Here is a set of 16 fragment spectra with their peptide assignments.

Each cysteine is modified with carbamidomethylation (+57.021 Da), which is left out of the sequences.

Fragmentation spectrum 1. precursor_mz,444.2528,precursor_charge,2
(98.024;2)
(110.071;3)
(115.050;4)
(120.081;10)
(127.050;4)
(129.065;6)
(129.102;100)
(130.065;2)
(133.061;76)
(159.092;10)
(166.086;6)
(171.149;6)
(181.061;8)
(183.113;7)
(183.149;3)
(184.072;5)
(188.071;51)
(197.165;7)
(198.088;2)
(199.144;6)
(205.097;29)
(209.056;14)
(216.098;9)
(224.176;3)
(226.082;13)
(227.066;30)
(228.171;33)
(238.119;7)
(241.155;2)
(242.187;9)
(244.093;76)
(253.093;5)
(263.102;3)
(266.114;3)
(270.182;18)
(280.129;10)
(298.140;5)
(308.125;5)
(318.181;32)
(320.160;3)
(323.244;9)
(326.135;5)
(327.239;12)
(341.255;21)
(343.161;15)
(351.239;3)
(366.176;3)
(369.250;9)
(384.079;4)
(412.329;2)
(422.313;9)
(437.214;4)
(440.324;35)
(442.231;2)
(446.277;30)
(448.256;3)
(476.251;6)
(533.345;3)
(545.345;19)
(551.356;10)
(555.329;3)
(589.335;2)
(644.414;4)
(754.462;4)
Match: DQVVKIW (confidence 0.99)
Explained peaks:
- 159.092: immonium W
- 205.097: y1
- 216.098: a2
- 226.082: b2-H2O
- 227.066: b2-NH3
- 244.093: b2
- 318.181: y2
- 326.135: b3-NH3
- 327.239: int(VVK)
- 341.255: int(VKI)
- 343.161: b3
- 440.324: int(VVKI)
- 442.231: b4
- 446.277: y3
- 545.345: y4
- 644.414: y5

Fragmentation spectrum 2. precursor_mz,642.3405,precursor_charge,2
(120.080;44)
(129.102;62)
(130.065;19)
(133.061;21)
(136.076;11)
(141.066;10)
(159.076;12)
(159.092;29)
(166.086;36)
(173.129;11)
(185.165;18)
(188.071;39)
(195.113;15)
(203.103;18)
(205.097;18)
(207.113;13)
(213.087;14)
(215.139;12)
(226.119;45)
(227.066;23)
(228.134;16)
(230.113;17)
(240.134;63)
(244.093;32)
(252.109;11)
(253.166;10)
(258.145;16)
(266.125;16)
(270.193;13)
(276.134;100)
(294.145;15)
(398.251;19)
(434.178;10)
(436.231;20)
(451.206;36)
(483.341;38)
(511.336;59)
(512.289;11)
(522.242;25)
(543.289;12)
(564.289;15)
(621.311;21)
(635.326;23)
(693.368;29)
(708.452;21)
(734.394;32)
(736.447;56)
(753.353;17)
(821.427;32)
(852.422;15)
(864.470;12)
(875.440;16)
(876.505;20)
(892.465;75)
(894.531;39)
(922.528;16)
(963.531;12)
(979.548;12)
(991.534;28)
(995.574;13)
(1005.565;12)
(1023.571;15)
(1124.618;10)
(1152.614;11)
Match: ATGSADHIVKVW (confidence 0.90)
Explained peaks:
- 159.092: immonium W
- 205.097: y1
- 230.113: b3
- 753.353: b8
- 852.422: b9

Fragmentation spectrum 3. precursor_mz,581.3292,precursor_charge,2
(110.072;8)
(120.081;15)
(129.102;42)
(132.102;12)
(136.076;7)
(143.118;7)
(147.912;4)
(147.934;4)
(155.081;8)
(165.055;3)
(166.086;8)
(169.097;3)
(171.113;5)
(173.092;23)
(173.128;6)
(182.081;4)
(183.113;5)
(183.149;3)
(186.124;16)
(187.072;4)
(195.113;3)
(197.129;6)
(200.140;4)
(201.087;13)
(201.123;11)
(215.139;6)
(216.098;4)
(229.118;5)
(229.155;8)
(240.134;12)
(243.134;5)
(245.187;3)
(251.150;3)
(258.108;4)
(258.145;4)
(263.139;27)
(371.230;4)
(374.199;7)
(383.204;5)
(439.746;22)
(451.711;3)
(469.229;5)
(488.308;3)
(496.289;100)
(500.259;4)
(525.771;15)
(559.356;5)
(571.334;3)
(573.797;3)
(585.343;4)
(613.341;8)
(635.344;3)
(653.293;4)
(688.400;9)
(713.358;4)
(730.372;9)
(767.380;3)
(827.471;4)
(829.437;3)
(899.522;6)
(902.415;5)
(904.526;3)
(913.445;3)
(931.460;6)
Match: KEIEGKLTPF (confidence 0.90)
Explained peaks:
- 120.081: immonium F
- 166.086: y1
- 240.134: b2-H2O
- 258.145: b2
- 263.139: y2
- 371.230: b3
- 899.522: b8

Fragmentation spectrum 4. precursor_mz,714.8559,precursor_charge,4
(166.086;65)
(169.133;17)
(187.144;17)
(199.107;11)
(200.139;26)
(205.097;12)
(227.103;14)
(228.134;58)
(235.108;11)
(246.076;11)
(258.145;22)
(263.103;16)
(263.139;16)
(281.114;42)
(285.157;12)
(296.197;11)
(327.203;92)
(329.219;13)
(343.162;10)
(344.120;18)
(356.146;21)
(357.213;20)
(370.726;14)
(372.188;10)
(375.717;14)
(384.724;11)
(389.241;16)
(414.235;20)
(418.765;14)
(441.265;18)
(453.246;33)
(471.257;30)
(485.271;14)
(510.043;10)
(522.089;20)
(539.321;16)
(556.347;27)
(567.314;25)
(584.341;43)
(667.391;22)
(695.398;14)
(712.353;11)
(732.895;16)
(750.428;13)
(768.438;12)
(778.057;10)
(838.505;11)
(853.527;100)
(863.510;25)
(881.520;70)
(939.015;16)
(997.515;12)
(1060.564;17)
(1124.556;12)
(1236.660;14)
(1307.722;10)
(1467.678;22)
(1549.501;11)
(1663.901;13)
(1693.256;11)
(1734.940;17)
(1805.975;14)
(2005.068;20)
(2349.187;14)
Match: DRKGPLTIPEEVEKAAAAQNNDLDDF (confidence 0.90)
Explained peaks:
- 166.086: y1
- 263.103: y2-H2O
- 281.114: y2
- 285.157: int(AAAA)
- 343.162: int(NDL)
- 344.120: int(NND)
- 356.146: int(PEE)
- 357.213: int(VEK)
- 375.717: b7-H2O^2+
- 384.724: b7^2+
- 441.265: b8^2+
- 667.391: b6
- 712.353: int(PEEVEK)
- 732.895: b13^2+
- 750.428: b7-H2O
- 768.438: b7
- 853.527: a8
- 863.510: b8-H2O
- 881.520: b8
- 939.015: b18^2+
- 1236.660: b11
- 1663.901: b15
- 1734.940: b16
- 1805.975: b17
- 2005.068: b19

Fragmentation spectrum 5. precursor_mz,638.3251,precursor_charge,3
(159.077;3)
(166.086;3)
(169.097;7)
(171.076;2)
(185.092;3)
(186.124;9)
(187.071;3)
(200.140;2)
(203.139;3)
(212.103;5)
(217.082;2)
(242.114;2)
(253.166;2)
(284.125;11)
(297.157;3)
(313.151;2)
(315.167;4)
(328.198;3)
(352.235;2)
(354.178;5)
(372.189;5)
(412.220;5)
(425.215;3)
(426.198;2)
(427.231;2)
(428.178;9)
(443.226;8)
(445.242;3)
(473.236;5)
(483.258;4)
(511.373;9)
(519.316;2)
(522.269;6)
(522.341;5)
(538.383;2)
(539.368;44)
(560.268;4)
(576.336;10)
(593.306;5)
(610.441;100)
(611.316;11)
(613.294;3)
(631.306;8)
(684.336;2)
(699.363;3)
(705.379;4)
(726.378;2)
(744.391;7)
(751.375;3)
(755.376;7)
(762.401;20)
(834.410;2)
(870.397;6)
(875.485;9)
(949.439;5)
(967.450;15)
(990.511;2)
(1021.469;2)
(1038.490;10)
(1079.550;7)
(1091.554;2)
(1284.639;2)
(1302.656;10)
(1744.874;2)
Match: APDAKQPNTDLGEGKTSAL (confidence 0.99)
Explained peaks:
- 169.097: b2
- 203.139: y2
- 284.125: b3
- 297.157: b6-H2O^2+
- 313.151: int(PNT)
- 315.167: int(DAK)
- 328.198: int(AKQ)
- 372.189: int(GEGK)
- 412.220: int(PDAK)
- 428.178: int(PNTD)
- 443.226: int(DAKQ)
- 483.258: b5
- 519.316: y5
- 576.336: y6
- 593.306: b6-H2O
- 611.316: b6
- 705.379: y7
- 744.391: y8-H2O
- 762.401: y8
- 875.485: y9
- 990.511: y10
- 1021.469: b10-NH3
- 1038.490: b10
- 1091.554: y11
- 1284.639: y13-H2O
- 1302.656: y13
- 1744.874: y17

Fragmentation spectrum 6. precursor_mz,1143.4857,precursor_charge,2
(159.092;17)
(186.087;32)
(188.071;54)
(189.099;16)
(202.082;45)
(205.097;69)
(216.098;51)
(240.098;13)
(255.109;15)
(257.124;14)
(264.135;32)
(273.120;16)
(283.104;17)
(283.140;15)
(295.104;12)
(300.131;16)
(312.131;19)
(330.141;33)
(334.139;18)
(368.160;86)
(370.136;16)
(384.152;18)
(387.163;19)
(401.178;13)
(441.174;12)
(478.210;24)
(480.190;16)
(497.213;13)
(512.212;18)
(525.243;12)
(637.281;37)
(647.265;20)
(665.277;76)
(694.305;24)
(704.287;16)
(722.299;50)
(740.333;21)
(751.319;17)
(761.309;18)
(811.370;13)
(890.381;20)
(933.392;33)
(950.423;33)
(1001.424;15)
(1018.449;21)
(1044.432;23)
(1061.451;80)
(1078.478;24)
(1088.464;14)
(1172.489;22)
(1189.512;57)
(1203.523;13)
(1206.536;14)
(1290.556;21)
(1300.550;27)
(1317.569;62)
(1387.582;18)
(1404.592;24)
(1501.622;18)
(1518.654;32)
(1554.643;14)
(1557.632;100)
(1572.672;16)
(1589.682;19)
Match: GGGQGGGGHGGPGQQQSNANSQYW (confidence 0.99)
Explained peaks:
- 159.092: immonium W
- 186.087: int(GQ)
- 202.082: int(SN)
- 205.097: y1
- 216.098: int(QS)
- 255.109: int(SNA-H2O)
- 257.124: int(QQ)
- 273.120: int(SNA)
- 283.104: b4-NH3
- 283.140: int(PGQ)
- 300.131: b4
- 312.131: int(QSN-H2O)
- 330.141: int(QSN)
- 368.160: y2
- 387.163: int(SNAN)
- 401.178: int(QSNA)
- 478.210: y3-H2O
- 637.281: a9
- 647.265: b9-H2O
- 665.277: b9
- 694.305: a10
- 704.287: b10-H2O
- 722.299: b10
- 761.309: b11-H2O
- 933.392: b13
- 1044.432: b14-NH3
- 1061.451: b14
- 1172.489: b15-NH3
- 1189.512: b15
- 1300.550: b16-NH3
- 1317.569: b16
- 1387.582: b17-NH3
- 1404.592: b17
- 1501.622: b18-NH3
- 1518.654: b18
- 1589.682: b19

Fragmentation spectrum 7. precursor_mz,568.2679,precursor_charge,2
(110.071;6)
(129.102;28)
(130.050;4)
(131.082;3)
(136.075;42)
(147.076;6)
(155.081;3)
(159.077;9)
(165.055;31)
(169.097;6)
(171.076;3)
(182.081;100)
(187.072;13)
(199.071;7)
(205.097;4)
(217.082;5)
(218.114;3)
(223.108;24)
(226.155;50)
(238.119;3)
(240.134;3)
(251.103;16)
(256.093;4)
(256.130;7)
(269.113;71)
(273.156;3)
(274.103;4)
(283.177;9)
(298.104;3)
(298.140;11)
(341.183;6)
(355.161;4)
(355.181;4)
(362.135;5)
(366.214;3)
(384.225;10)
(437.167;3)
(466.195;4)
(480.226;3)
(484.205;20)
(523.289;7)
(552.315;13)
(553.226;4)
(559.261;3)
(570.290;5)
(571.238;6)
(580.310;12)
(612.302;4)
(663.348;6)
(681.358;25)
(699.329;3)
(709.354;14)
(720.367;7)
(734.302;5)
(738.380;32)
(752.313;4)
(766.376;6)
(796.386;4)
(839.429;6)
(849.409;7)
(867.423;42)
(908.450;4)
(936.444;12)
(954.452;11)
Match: TGPKPAEGESY (confidence 0.99)
Explained peaks:
- 131.082: a2
- 136.075: immonium Y
- 155.081: int(GP)
- 159.077: b2
- 169.097: int(PA)
- 182.081: y1
- 187.072: int(EG)
- 199.071: int(ES-H2O)
- 217.082: int(ES)
- 226.155: int(PK)
- 238.119: b3-H2O
- 251.103: y2-H2O
- 256.093: int(GES-H2O)
- 256.130: b3
- 269.113: y2
- 274.103: int(GES)
- 283.177: int(GPK)
- 298.140: int(PAE)
- 341.183: b7^2+
- 355.161: int(PAEG)
- 366.214: b4-H2O
- 384.225: b4
- 437.167: y4-H2O
- 480.226: y9-H2O^2+
- 484.205: int(PAEGE)
- 523.289: int(PKPAE)
- 552.315: b6
- 559.261: prec-H2O^2+
- 571.238: int(PAEGES)
- 580.310: int(PKPAEG)
- 663.348: b7-H2O
- 681.358: b7
- 720.367: b8-H2O
- 734.302: y7-H2O
- 738.380: b8
- 752.313: y7
- 839.429: a9
- 849.409: b9-H2O
- 867.423: b9
- 936.444: b10-H2O
- 954.452: b10

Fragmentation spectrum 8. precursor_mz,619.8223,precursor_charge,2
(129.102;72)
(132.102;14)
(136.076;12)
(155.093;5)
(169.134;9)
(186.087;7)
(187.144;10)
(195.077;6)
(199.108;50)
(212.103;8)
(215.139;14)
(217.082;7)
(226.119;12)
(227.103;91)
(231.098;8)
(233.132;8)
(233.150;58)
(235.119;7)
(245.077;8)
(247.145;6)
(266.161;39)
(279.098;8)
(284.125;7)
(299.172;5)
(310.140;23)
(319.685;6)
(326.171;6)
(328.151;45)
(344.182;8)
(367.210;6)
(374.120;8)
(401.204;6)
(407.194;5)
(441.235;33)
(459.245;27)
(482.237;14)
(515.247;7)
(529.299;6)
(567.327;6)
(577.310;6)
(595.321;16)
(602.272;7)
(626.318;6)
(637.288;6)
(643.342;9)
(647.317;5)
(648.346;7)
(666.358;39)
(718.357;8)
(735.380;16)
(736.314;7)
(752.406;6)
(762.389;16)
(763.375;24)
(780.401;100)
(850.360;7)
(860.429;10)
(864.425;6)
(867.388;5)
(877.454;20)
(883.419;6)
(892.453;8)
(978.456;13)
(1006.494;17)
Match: HKTDLANPETL (confidence 0.99)
Explained peaks:
- 132.102: y1
- 186.087: int(AN)
- 199.108: int(PE-CO)
- 212.103: int(NP)
- 215.139: y2-H2O
- 217.082: int(TD)
- 227.103: int(PE)
- 231.098: int(ET)
- 233.150: y2
- 266.161: b2
- 299.172: int(LAN)
- 310.140: int(PET-H2O)
- 328.151: int(PET)
- 344.182: y3-H2O
- 367.210: b3
- 401.204: int(TDLA)
- 441.235: y4-H2O
- 459.245: y4
- 482.237: b4
- 567.327: a5
- 577.310: b5-H2O
- 595.321: b5
- 626.318: y6-H2O
- 648.346: b6-H2O
- 666.358: b6
- 752.406: a7
- 762.389: b7-H2O
- 763.375: b7-NH3
- 780.401: b7
- 860.429: b8-NH3
- 877.454: b8
- 1006.494: b9

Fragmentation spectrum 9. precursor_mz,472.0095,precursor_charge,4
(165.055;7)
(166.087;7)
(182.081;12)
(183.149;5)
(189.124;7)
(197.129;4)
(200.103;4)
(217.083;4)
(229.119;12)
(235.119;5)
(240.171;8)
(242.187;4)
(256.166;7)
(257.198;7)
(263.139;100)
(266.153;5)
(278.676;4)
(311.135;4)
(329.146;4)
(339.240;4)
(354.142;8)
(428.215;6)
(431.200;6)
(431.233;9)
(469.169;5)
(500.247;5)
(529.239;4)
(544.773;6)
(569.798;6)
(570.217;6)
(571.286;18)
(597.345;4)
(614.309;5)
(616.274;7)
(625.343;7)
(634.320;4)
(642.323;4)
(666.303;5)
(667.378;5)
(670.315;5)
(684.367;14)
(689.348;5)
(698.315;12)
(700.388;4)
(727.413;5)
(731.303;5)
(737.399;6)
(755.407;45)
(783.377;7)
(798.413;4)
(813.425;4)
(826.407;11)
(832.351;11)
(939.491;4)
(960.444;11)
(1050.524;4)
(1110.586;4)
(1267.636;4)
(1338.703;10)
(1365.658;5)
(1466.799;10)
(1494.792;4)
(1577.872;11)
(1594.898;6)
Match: KKVEAQIKKTDSEHPF (confidence 0.99)
Explained peaks:
- 166.087: y1
- 240.171: b2-NH3
- 257.198: b2
- 263.139: y2
- 278.676: b5^2+
- 311.135: int(EAQ-H2O)
- 329.146: int(EAQ)
- 339.240: b3-NH3
- 354.142: int(SEH)
- 428.215: int(VEAQ)
- 469.169: int(DSEH)
- 529.239: y4
- 544.773: y9^2+
- 616.274: y5
- 667.378: b6-NH3
- 731.303: y6
- 832.351: y7
- 960.444: y8

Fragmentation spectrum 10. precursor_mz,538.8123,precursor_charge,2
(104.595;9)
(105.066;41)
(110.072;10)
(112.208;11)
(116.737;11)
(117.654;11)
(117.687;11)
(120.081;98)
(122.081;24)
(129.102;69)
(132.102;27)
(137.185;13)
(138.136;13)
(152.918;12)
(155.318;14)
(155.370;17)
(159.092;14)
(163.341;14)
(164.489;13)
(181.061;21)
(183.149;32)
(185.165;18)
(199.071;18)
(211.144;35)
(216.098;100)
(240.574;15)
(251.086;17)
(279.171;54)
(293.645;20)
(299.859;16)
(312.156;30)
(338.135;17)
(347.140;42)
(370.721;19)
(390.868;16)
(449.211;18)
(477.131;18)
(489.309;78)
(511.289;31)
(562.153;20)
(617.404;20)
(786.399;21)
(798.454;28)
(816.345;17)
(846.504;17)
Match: SQMLKPIFL (confidence 0.99)
Explained peaks:
- 120.081: immonium F
- 132.102: y1
- 199.071: b2-NH3
- 216.098: b2
- 279.171: y2
- 347.140: b3
- 489.309: y4
- 617.404: y5
- 798.454: b7

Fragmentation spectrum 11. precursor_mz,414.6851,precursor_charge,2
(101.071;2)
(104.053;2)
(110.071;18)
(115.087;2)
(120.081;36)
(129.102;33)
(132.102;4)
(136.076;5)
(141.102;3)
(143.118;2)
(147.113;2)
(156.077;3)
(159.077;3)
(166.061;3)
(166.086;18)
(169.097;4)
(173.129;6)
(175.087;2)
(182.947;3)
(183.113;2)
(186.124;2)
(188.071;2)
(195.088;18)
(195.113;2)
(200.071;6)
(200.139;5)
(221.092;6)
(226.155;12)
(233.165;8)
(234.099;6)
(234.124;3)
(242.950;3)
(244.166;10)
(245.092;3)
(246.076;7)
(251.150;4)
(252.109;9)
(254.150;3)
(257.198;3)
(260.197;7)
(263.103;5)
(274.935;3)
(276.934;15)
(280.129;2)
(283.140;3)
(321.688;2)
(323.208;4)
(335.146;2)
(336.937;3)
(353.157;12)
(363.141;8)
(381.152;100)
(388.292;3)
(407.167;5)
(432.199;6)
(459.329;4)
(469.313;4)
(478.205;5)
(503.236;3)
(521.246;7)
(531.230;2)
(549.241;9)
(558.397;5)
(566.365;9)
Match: HGGEPANF (confidence 0.99)
Explained peaks:
- 110.071: immonium H
- 120.081: immonium F
- 141.102: int(PA-CO)
- 166.086: y1
- 169.097: int(PA)
- 195.088: b2
- 234.099: b3-H2O
- 252.109: b3
- 263.103: y2-NH3
- 280.129: y2
- 283.140: int(PAN)
- 353.157: a4
- 363.141: b4-H2O
- 381.152: b4
- 478.205: b5
- 521.246: a6
- 531.230: b6-H2O
- 549.241: b6

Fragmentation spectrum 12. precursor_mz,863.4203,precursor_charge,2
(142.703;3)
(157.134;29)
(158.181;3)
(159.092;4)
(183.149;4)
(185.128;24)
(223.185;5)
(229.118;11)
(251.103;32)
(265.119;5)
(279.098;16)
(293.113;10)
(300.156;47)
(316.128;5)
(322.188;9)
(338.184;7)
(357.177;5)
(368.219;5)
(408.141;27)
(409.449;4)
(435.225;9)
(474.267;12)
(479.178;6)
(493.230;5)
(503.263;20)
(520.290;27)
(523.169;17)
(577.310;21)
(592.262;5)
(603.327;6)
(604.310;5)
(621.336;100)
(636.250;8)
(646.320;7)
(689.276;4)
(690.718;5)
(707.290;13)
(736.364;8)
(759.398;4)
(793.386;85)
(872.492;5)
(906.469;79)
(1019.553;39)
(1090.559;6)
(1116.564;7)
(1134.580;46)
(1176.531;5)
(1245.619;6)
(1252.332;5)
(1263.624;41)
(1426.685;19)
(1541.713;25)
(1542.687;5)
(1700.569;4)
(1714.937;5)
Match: ALDYEDIIGDTPTRF (confidence 0.99)
Explained peaks:
- 157.134: a2
- 185.128: b2
- 229.118: int(LD)
- 251.103: int(DY-CO)
- 265.119: int(YE-CO)
- 279.098: int(DY)
- 293.113: int(YE)
- 300.156: b3
- 322.188: y2
- 408.141: int(DYE)
- 503.263: y4-NH3
- 520.290: y4
- 523.169: int(DYED)
- 592.262: b5
- 603.327: y5-H2O
- 604.310: y5-NH3
- 621.336: y5
- 689.276: b6-H2O
- 707.290: b6
- 736.364: y6
- 793.386: y7
- 906.469: y8
- 1019.553: y9
- 1116.564: y10-H2O
- 1134.580: y10
- 1245.619: y11-H2O
- 1263.624: y11
- 1426.685: y12
- 1541.713: y13

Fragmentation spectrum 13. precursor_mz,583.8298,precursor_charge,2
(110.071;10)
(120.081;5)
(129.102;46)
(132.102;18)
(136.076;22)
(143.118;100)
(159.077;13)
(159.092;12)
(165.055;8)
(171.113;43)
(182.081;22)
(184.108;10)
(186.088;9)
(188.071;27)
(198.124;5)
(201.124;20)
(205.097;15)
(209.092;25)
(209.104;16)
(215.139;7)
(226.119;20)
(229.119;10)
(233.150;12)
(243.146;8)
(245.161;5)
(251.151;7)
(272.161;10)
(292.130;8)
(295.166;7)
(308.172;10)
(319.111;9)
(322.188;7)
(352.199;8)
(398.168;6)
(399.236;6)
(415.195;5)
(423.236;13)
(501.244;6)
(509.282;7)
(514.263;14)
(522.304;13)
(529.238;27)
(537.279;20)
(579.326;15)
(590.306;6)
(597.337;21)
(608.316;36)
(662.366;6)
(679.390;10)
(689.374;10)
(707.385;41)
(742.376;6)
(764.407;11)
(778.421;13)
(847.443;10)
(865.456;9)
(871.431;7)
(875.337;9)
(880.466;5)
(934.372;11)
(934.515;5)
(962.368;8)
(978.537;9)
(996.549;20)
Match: AVGQTIHAVGTL (confidence 0.99)
Explained peaks:
- 110.071: immonium H
- 132.102: y1
- 143.118: a2
- 171.113: b2
- 215.139: y2-H2O
- 233.150: y2
- 272.161: y3-H2O
- 308.172: int(HAV)
- 322.188: int(IHA)
- 352.199: int(TIH)
- 423.236: int(TIHA)
- 509.282: b11-H2O^2+
- 579.326: y6-H2O
- 597.337: y6
- 679.390: a7
- 689.374: b7-H2O
- 707.385: b7
- 778.421: b8
- 934.515: b10
- 978.537: y10-H2O
- 996.549: y10

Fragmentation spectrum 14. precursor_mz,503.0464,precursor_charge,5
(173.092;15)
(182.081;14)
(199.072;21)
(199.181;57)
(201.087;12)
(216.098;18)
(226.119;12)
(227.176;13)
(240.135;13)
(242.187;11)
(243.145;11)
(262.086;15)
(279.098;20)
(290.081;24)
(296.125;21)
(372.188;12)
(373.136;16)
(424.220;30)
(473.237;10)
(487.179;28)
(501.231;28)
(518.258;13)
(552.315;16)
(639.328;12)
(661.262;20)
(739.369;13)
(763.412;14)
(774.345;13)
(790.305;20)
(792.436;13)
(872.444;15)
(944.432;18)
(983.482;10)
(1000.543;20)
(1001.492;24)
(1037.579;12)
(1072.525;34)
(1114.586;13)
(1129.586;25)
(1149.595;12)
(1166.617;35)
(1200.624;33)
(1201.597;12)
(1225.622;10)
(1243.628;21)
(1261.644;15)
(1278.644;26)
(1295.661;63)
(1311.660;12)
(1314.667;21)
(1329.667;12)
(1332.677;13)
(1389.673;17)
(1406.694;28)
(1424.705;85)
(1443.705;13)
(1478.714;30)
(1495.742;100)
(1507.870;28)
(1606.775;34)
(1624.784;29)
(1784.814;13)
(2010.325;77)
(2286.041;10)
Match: LLKNEECEAEEERLSEKKNY (confidence 0.99)
Explained peaks:
- 173.092: int(EA-CO)
- 182.081: y1
- 199.181: a2
- 201.087: int(EA)
- 227.176: b2
- 242.187: int(LK)
- 243.145: int(KN)
- 262.086: int(EC-CO)
- 279.098: y2-NH3
- 290.081: int(EC)
- 296.125: y2
- 372.188: int(KNE)
- 373.136: int(NEE)
- 424.220: y3
- 501.231: int(KNEE)
- 552.315: y4
- 639.328: y10-H2O^2+
- 739.369: b18^3+
- 1037.579: y8
- 1149.595: y9-NH3
- 1166.617: y9
- 1278.644: y10-NH3
- 1295.661: y10
- 1406.694: y11-H2O
- 1424.705: y11
- 1478.714: y12-NH3
- 1495.742: y12
- 1606.775: y13-H2O
- 1624.784: y13
- 1784.814: y14

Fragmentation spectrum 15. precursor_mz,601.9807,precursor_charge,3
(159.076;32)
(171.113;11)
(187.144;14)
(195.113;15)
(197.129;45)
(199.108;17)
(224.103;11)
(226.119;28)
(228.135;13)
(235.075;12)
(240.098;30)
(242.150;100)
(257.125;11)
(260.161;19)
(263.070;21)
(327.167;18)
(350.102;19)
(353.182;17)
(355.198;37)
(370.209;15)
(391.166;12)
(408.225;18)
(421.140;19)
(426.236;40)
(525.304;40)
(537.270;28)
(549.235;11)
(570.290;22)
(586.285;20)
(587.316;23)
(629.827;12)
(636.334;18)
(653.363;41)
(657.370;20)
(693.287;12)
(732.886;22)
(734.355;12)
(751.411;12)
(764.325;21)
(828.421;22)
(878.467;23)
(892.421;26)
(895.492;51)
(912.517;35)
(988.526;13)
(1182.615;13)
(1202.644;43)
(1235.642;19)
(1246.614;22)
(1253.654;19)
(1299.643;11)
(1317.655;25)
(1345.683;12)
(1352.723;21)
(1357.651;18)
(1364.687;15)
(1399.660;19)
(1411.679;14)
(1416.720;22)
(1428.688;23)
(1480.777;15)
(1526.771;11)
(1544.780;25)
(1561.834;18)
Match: ASM[Oxidation]DKTNKPEKAVQQL (confidence 0.99)
Explained peaks:
- 159.076: b2
- 242.150: y2-H2O
- 260.161: y2
- 350.102: int(SM[Oxidation]D)
- 355.198: int(KPE)
- 370.209: y3-H2O
- 391.166: int(M[Oxidation]DK)
- 421.140: b4
- 426.236: int(PEKA)
- 525.304: int(PEKAV)
- 549.235: b5
- 586.285: b6-CH4SO
- 653.363: int(PEKAVQ)
- 764.325: b7
- 828.421: b8-CH4SO
- 892.421: b8
- 895.492: y8-NH3
- 912.517: y8
- 1182.615: b11-CH4SO
- 1246.614: b11
- 1253.654: b12-CH4SO
- 1299.643: b12-H2O
- 1317.655: b12
- 1352.723: b13-CH4SO
- 1416.720: b13
- 1480.777: b14-CH4SO
- 1526.771: b14-H2O
- 1544.780: b14

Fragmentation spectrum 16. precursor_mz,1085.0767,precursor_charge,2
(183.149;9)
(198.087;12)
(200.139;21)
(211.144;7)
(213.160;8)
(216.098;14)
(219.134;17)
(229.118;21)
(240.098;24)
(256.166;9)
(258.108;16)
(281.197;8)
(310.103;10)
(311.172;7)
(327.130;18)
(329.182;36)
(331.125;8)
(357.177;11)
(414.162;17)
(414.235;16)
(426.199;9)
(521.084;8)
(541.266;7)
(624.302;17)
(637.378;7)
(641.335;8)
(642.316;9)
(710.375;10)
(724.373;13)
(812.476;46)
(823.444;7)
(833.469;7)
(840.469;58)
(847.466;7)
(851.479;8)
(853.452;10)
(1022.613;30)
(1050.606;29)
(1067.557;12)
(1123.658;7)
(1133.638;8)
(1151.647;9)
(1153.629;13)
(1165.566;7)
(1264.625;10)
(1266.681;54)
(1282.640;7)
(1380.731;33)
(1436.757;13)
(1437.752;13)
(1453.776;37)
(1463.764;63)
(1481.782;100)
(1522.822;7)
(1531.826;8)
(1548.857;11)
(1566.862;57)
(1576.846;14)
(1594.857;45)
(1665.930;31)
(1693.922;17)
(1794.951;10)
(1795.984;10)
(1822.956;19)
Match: AKVDGNRVPITDNTIVEQSL (confidence 0.99)
Explained peaks:
- 183.149: int(PI-CO)
- 198.087: int(NT-H2O)
- 200.139: b2
- 211.144: int(PI)
- 213.160: int(IV)
- 216.098: int(NT)
- 219.134: y2
- 229.118: int(VE)
- 240.098: int(EQ-H2O)
- 258.108: int(EQ)
- 281.197: b3-H2O
- 329.182: y3-H2O
- 331.125: int(TDN)
- 357.177: int(VEQ)
- 414.235: b4
- 541.266: int(PITDN)
- 724.373: b7-NH3
- 812.476: a8
- 823.444: b8-NH3
- 840.469: b8
- 847.466: b16^2+
- 1022.613: a10
- 1050.606: b10
- 1123.658: a11
- 1133.638: b11-H2O
- 1151.647: b11
- 1266.681: b12
- 1380.731: b13
- 1453.776: a14
- 1463.764: b14-H2O
- 1481.782: b14
- 1566.862: y14-H2O
- 1576.846: b15-H2O
- 1594.857: b15
- 1665.930: a16
- 1693.922: b16
- 1822.956: b17

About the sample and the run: This sample is of Caenorhabditis elegans origin. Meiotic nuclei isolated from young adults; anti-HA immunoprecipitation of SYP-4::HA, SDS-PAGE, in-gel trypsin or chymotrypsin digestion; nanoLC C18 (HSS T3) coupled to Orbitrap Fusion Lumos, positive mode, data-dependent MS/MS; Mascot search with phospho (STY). The proteins were cleaved with chymotrypsin.